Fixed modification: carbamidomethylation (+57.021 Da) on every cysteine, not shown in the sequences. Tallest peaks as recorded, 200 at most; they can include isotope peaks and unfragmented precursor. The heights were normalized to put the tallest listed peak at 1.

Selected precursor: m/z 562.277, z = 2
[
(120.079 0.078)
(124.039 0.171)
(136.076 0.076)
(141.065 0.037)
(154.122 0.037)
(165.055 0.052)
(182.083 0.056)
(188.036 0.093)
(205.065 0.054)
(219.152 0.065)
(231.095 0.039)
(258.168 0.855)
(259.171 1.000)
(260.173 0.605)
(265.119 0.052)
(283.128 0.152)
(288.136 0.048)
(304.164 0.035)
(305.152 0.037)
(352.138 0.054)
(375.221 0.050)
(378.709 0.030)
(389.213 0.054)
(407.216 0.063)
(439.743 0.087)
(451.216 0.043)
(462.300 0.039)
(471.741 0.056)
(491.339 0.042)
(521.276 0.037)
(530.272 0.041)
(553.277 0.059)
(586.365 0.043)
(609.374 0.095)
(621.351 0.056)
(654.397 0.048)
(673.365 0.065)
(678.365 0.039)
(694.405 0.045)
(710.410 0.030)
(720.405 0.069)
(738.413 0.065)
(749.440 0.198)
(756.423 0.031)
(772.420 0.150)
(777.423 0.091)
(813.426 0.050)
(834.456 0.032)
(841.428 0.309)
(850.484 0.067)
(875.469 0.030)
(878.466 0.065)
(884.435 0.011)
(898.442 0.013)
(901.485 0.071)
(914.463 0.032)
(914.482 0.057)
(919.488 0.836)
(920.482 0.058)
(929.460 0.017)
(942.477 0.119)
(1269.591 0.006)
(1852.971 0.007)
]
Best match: GM[+15.9949]FVK[+42.0470]GYTY (confidence 0.90)
Chemical formula: C54H78N10O14S | Theoretical neutral mass: 1122.5420 Da | Intensity explained: 35% | Measured neutral mass: 1122.539 Da | Stretches of unproven order: G1-M2
Identified fragments:
imm. F	120.079
imm. Y	136.076
b2-CH4SO	141.065
y1	182.083
b2	205.065
y2-H2O	265.119
y2	283.128
b3-CH4SO	288.136
b3	352.138
b8++	471.741
prec-H2O++	553.277
b5	621.351
y5	673.365
b6	678.365
y6	772.420
b7	841.428
y7-H2O	901.485
a8	914.482
y7	919.488
b8	942.477

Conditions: The material is from Arabidopsis thaliana. Phosphopeptide-enriched protein digests from Arabidopsis plants analysed by LC-MS/MS on a TripleTOF 5600. The digest was prepared with trypsin. The measurements were made on TripleTOF 5600.